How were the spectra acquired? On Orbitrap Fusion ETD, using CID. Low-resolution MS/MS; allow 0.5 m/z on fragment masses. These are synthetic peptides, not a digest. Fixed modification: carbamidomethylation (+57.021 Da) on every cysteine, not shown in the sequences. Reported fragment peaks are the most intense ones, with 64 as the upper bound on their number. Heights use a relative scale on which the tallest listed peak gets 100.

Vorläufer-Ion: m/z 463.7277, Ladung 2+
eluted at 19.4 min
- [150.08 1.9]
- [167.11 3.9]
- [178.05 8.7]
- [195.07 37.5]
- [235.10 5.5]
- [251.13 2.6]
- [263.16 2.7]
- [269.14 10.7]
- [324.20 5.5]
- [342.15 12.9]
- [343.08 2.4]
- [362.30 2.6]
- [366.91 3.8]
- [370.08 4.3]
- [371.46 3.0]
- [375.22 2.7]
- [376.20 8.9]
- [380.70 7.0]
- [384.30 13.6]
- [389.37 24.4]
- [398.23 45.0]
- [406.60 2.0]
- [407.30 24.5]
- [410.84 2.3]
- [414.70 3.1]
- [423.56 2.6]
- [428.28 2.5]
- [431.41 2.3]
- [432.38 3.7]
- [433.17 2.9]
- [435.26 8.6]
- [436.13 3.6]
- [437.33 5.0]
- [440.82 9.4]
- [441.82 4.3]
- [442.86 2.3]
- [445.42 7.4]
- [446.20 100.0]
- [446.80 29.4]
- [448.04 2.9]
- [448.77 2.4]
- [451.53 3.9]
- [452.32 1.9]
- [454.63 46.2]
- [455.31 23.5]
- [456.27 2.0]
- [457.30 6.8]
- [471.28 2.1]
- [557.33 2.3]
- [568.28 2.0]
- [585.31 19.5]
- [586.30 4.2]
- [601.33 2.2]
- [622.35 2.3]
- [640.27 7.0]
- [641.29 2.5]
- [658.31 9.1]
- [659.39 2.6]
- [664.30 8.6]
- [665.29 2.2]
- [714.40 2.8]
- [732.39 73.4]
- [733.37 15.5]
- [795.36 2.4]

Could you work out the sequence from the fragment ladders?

For precursor m/z 463.7277 and charge 2+: neutral mass 925.441 Da.

Reading the y ions from the C-terminus, with water plus a proton (19.018) as the start:
y2 269.14: +250.12 = a gap that fits H + L/I, or S + Y (order open)
y4 471.28: +202.14 = a gap that fits A + M, or D + S, or T + T (order open)
y5 585.31: +114.03 = N
y6 732.39: +147.08 = F
Last y -> MH+ (whole peptide): 194.06 = a gap that fits G + H, or P + P (order open)

From the N-terminus, the b series, with one proton (1.007) as its origin:
b2 195.07: +194.06 = a gap that fits G + H, or P + P (order open)
b3 342.15: +147.08 = F
b5 557.33: +215.18 = a gap that fits K/Q + S, or N + T (order open)
b6 658.31: +100.98 = T
b7 795.36: +137.05 = H
Subtract the last b ion from the whole peptide (MH+, less water): 113.08 = L/I

Joining the ladders at b 557.33 and y 471.28: 101.15 = T

Reading, N- to C-terminus: {194.06}FNTTHL (unresolved stretches are given as masses). Read L as L or I.

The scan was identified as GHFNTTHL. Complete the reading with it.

Gap 194.06 -> GH (194.080)
The peptide's calculated mass is 925.441 Da.

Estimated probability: 99%
Fragment matches:
269.14 y(2)
471.28 y(4)
585.31 y(5)
732.39 y(6)
435.26 y(7)++
195.07 b(2)
342.15 b(3)
557.33 b(5)
658.31 b(6)
795.36 b(7)
398.23 b(7)++
251.13 y(2)-H2O
568.28 y(5)-NH3
714.40 y(6)-H2O
178.05 b(2)-NH3
324.20 b(3)-H2O
640.27 b(6)-H2O
167.11 a(2)
454.63 parent-H2O++
586.30 y(5) isotope
659.39 b(6) isotope
733.37 y(6) isotope